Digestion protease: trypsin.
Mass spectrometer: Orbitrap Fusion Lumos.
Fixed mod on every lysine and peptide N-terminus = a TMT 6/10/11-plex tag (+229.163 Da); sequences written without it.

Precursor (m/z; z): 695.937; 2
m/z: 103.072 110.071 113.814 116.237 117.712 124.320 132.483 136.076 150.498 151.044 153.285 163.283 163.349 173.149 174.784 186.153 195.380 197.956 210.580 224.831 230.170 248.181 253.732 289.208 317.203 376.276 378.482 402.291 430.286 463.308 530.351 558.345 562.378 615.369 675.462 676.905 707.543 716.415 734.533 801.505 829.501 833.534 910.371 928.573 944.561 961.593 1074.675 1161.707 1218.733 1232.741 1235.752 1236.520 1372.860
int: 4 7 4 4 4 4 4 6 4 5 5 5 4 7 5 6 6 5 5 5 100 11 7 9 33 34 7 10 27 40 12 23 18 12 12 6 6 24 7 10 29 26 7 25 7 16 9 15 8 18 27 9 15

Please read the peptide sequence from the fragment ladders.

Charge 2+ and m/z 695.937 put the neutral mass of the precursor at 1389.859 Da.

y fragments, read from the C-terminus, starting with one water and one proton (19.018):
y1 376.276: +357.258 = K(+229.16)
y2 463.308: +87.032 = S
y3 562.378: +99.070 = V
y4 675.462: +113.084 = L/I
y6 833.534: +158.072 = perhaps A + S, or G + T (order unknown)
y7 961.593: +128.059 = Q
y8 1074.675: +113.082 = L/I
Beyond the last y ion, up to the whole peptide (MH+): 316.19 = S with the terminal +229.16

b ladder from the N-terminus, baseline proton = 1.007:
b1 317.203: +316.196 = S with the terminal +229.16
b2 430.286: +113.083 = L/I
b3 558.345: +128.059 = Q
b4 615.369: +57.024 = G
b5 716.415: +101.046 = T
b6 829.501: +113.086 = L/I
b7 928.573: +99.072 = V
Interval from the last b ion to the full peptide (MH+ less H2O): 444.28 = perhaps K(+229.16) + S (order unknown)

So the match is SLQGTLVSK, and its mass works out to 1389.860 Da. These steps cannot tell L from I.

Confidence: 99%
Fragment annotation: whole tag = 230.170, a1 = 289.208, b1 = 317.203, y1 = 376.276, a2 = 402.291, b2 = 430.286, y2 = 463.308, a3 = 530.351, b3 = 558.345, y3 = 562.378, b4 = 615.369, y4 = 675.462, b5 = 716.415, a6 = 801.505, b6 = 829.501, y6 = 833.534, b7 = 928.573, y7-17 = 944.561, y7 = 961.593, y8 = 1074.675